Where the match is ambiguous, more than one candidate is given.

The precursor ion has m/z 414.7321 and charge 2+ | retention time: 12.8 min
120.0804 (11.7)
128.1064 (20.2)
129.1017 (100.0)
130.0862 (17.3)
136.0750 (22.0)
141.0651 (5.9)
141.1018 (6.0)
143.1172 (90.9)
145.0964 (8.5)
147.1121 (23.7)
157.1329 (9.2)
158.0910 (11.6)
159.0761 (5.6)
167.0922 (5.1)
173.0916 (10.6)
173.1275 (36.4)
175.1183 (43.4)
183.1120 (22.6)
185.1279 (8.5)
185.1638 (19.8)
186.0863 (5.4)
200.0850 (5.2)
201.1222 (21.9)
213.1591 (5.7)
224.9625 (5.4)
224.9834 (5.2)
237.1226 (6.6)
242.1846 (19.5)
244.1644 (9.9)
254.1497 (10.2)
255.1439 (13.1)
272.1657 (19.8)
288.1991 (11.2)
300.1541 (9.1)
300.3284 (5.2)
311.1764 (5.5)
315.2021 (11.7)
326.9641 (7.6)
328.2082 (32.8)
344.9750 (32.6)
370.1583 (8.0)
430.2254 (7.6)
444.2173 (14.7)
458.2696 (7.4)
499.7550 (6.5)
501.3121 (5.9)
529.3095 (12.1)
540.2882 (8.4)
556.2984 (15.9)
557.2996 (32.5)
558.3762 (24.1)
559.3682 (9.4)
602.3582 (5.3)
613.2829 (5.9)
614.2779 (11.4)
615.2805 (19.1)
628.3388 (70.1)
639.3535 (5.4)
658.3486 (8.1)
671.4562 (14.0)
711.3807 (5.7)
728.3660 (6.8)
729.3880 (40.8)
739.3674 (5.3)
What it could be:
- VTALD(cam)PR (prob. 0.75)
Fragment ions: 158.0910 -> y1-NH3+ | 173.1275 -> a2+ | 175.1183 -> y1+ | 183.1120 -> b2-H2O+ | 201.1222 -> b2+ | 244.1644 -> a3+ | 254.1497 -> b3-H2O+ | 255.1439 -> y2-NH3+ | 444.2173 -> y3+ | 557.2996 -> b5+ | 628.3388 -> y5+ | 711.3807 -> y6-H2O+ | 729.3880 -> y6+

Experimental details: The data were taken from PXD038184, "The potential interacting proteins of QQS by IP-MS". Taxon: Arabidopsis thaliana. Peptides were generated by digestion with trypsin. Acquired on LTQ with HCD.